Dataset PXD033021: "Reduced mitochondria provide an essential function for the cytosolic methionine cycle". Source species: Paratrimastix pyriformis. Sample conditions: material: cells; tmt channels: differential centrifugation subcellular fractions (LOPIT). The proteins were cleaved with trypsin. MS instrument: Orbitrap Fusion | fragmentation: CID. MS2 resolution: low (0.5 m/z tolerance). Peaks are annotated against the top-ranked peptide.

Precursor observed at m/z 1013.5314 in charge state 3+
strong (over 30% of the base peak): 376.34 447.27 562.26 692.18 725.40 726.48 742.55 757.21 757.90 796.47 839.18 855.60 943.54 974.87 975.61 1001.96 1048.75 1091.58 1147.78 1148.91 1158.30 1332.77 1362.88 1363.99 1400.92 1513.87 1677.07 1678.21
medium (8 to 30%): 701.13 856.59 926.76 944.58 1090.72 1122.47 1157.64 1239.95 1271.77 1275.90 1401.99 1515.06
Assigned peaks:
- y1 +K[+229.1629], 376.34
- y2 +A, 447.27
- y3 +D, 562.26
- y4 +Y, 725.40
- y5 +A, 796.47
- y6 +F, 943.54
- y7 +F, 1090.72
- y8 +G, 1147.78
- y9 +Q, 1275.90
- y10 +S, 1362.88
- b5, 742.55
- b6 +I, 855.60
- b7 +A, 926.76
- b10 +DET, 1271.77
- b11 +E, 1400.92
- b11++, 701.13
- b12 +L, 1513.87
- b12++, 757.90
- b13 +Y, 1677.07
- b13++, 839.18
- b16++ +SQG, 974.87
- b17++ +F, 1048.75
- b18++ +F, 1122.47
- b19++ +A, 1157.64
- b11-H2O++, 692.18
- y4 isotope, 726.48
- b6 isotope, 856.59
- y6 isotope, 944.58
- y8 isotope, 1148.91
- y10 isotope, 1363.99
- b11 isotope, 1401.99
- b12 isotope, 1515.06
- b13 isotope, 1678.21
Rank 1: [+229.1629]-NTIAIIADETELYSQGFFAYDAK[+229.1629]
Confidence: almost certain, 99%
PTMs: a TMT 6/10/11-plex tag on the N-terminus and a TMT 6/10/11-plex tag on K23 | Share of listed intensity explained: 82% | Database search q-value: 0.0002 | From protein: Pyruvate:ferredoxin oxidoreductase (PAPYR_12211, A0ABQ8U3W5) | Protein's organism: Paratrimastix pyriformis | Stretches of unproven order: N1-I5, D8-T10